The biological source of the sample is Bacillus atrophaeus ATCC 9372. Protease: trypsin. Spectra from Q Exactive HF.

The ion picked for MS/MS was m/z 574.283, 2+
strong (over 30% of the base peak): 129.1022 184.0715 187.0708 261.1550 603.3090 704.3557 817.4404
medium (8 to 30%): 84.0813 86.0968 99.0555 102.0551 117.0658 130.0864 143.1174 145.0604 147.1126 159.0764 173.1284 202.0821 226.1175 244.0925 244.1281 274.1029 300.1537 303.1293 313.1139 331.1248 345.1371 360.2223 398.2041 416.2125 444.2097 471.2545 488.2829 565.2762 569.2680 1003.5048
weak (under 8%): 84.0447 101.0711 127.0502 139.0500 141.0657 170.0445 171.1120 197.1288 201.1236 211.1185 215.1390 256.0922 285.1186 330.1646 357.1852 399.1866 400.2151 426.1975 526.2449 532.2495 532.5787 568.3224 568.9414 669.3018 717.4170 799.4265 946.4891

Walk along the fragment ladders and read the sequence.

Precursor m/z 574.283, charge 2+, neutral mass 1146.551 Da.

Stepping through the y ions from the C-terminus, beginning from water plus a proton (19.018):
y1 147.1126: +128.0948 = K
y2 261.1550: +114.0424 = N
y3 360.2223: +99.0673 = V
y4 488.2829: +128.0606 = Q
y5 603.3090: +115.0261 = D
y6 704.3557: +101.0467 = T
y7 817.4404: +113.0847 = L/I
y8 946.4891: +129.0487 = E
y9 1003.5048: +57.0157 = G
MH+ - last y ion: 144.05 = a gap that could be G + S

b ions in order from the N-terminus, measured from a proton (1.007):
b2 145.0604: +144.0531 = a gap that could be G + S
b3 202.0821: +57.0217 = G
b4 331.1248: +129.0427 = E
b5 444.2097: +113.0849 = L/I

That gives <144.0531>GELTDQVNK; these steps do not settle the rest. I and L are not distinguished.

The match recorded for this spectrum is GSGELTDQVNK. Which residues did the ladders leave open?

144.0531 Da is GS, whose residues add up to 144.053.
The peptide's calculated mass is 1146.552 Da.

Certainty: 0.99
Fragment ions: [(147.1126, "y1 +K"), (261.1550, "y2 +N"), (360.2223, "y3 +V"), (488.2829, "y4 +Q"), (603.3090, "y5 +D"), (704.3557, "y6 +T"), (817.4404, "y7 +L"), (946.4891, "y8 +E"), (1003.5048, "y9 +G"), (145.0604, "b2 +GS"), (202.0821, "b3 +G"), (331.1248, "b4 +E"), (444.2097, "b5 +L"), (129.1022, "y1-H2O"), (130.0864, "y1-NH3"), (244.1281, "y2-NH3"), (471.2545, "y4-NH3"), (799.4265, "y7-H2O"), (400.2151, "y7-H2O(2+)"), (127.0502, "b2-H2O"), (184.0715, "b3-H2O"), (313.1139, "b4-H2O"), (426.1975, "b5-H2O"), (117.0658, "a2"), (303.1293, "a4"), (416.2125, "a5"), (565.2762, "precursor-H2O(2+)"), (159.0764, "int. GE-CO"), (187.0708, "int. GE"), (197.1288, "int. LT-H2O"), (215.1390, "int. LT"), (244.0925, "int. DQ"), (256.0922, "int. SGE-H2O"), (274.1029, "int. SGE"), (300.1537, "int. GEL"), (330.1646, "int. LTD"), (345.1371, "int. TDQ"), (84.0447, "imm. E-H2O"), (84.0813, "imm. K-NH3"), (86.0968, "imm. L/I"), (101.0711, "imm. Q"), (102.0551, "imm. E")]